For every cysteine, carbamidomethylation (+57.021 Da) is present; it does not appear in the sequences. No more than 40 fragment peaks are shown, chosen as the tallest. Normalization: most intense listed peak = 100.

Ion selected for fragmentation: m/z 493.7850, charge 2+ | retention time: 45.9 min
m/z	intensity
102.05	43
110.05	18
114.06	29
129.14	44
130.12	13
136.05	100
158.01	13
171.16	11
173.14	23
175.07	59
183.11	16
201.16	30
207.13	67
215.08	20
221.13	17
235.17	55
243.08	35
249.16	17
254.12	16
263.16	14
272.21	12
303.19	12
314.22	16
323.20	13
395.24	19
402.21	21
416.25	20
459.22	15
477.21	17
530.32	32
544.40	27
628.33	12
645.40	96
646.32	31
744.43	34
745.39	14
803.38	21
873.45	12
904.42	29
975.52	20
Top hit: [Acetyl]-AEVTQLKR (very strong, 99%)
Chemical formula: C42H75N13O14; Calculated monoisotopic mass: 985.5556 Da; Share of listed intensity explained: 40%; Bonds covered: 7 of 7; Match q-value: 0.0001; Stretches of unproven order: none
Ion assignments: y1 at 175.07 | y2 at 303.19 | y3 at 416.25 | y4 at 544.40 | y5 at 645.40 | y5 2+ at 323.20 | y6 at 744.43 | y7 at 873.45 | b1 at 114.06 | b2 at 243.08 | y1-NH3 at 158.01 | y5-NH3 at 628.33 | a2 at 215.08 | a3 or y5-H2O 2+ at 314.22 | y5 isotope at 646.32 | y6 isotope at 745.39

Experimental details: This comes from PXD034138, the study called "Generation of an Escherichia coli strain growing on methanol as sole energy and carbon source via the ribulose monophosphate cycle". Organism of origin: Escherichia coli. Sample conditions: material: cells. Proteins were subjected to digestion with trypsin. Instrument = Orbitrap Fusion Lumos. Fragments were measured at unit resolution, so match them within 0.5 m/z.